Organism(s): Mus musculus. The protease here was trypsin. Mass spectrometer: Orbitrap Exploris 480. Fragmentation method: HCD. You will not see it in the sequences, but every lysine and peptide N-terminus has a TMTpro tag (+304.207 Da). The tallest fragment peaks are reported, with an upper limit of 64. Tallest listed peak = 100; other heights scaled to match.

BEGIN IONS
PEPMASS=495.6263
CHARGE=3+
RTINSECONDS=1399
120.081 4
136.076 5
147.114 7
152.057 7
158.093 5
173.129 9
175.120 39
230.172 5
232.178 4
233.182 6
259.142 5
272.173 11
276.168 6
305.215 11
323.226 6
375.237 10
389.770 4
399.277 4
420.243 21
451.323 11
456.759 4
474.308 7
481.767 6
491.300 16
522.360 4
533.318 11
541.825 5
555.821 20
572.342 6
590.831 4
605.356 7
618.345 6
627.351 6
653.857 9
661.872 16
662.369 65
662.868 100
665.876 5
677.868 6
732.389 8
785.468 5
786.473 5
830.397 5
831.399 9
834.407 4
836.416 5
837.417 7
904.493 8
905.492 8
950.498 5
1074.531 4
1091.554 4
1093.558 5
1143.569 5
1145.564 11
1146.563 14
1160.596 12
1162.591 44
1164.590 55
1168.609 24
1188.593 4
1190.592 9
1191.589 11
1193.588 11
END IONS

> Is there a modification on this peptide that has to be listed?
No.

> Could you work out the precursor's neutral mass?
It comes to 1483.857 Da, via (m/z − 1.00728) × 3.

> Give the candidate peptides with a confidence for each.
DEKEVTR
Probability: 99%
Other candidates: n/a

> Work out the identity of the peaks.
- y_1, 175.120
- y_2, 276.168
- y_3, 375.237
- y_6^2, 533.318
- b_1, 420.243
- b_3^2, 491.300
- b_4^2, 555.821
- b_5^2, 605.356
- y_1-NH3, 158.093
- y_2-NH3, 259.142
- intact tag, 305.215

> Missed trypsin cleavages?
1 found, after K3.

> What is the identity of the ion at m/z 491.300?
The peak at m/z 491.300 comes from b_3^2, that is, the first 3 residues (DEK), charge 2+.

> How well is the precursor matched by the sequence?
The error is +5.3 ppm, given a calculated m/z of 495.6237.